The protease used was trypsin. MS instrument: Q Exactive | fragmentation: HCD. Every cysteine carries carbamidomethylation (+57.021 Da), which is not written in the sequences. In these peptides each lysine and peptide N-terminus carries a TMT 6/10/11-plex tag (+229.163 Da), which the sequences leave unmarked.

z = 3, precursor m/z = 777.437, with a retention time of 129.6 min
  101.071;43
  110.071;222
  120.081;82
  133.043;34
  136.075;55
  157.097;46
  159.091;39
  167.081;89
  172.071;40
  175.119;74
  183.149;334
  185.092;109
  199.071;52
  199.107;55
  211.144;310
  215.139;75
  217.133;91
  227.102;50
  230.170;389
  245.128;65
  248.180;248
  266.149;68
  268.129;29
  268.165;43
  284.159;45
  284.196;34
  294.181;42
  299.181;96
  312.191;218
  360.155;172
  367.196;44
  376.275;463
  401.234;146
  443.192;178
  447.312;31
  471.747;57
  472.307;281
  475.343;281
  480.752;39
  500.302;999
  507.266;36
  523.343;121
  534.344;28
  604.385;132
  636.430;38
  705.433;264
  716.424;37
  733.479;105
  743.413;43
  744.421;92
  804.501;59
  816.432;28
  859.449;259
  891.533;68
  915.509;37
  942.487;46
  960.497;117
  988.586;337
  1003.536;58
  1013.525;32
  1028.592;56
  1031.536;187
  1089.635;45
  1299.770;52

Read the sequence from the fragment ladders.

With a charge of 3+, the precursor at m/z 777.437 amounts to 2329.289 Da as a neutral molecule.

The y series is read from the C-terminus and starts from water plus a proton (19.018):
y1 376.275: +357.257 = K(+229.16)
y2 475.343: +99.068 = V
y3 604.385: +129.042 = E
y4 705.433: +101.048 = T
y5 804.501: +99.068 = V
y6 891.533: +87.032 = S
y7 988.586: +97.053 = P
y8 1089.635: +101.049 = T
y10 1299.770: +210.135 = a gap that fits L/I + P (order open)
Taking the last y ion from MH+ leaves 1030.53 = residues left unassigned

Stepping through the b ions from the N-terminus, beginning from a proton (1.007):
b? 401.234: +400.227 = a gap that fits G + N, after taking off the terminal +229.16 (order open)
b? 500.302: +99.068 = V
b? 744.421: +244.119 = a gap that fits F + P, or L/I + M (order open)
b? 859.449: +115.028 = D
b? 960.497: +101.048 = T
b? 1031.536: +71.039 = A

What the steps support is <400.227>V<244.119>DTA<210.135>TPSVTEVK; they leave the rest open.

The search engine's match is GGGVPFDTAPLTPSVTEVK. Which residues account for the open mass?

Gap 400.227 -> (+229.16)-GGG (400.227)
Gap 244.119 -> PF (244.121)
Gap 210.135 -> PL (210.137)
Its calculated mass is 2329.294 Da, and the precursor gives 2329.289.

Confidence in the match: very strong, 99%
Annotated peaks:
ion	m/z
y1	376.275
y2	475.343
y3	604.385
y4	705.433
y5	804.501
y6	891.533
y7	988.586
y8	1089.635
y10	1299.770
b3	401.234
b4	500.302
b6	744.421
b7	859.449
b8	960.497
b9	1031.536
y3-NH3++	294.181
b8-H2O	942.487
b9-H2O	1013.525
a4	472.307
a6	716.424
a9	1003.536
GV internal	157.097
PS-H2O internal	167.081
PL-CO internal	183.149
PS internal	185.092
TP internal	199.107
PL internal	211.144
LT internal	215.139
PF-CO internal	217.133
PF internal	245.128
PSV-H2O internal	266.149
PSV internal	284.159
PLT internal	312.191
PFD internal	360.155
Imm-F	120.081
cleaved tag	230.170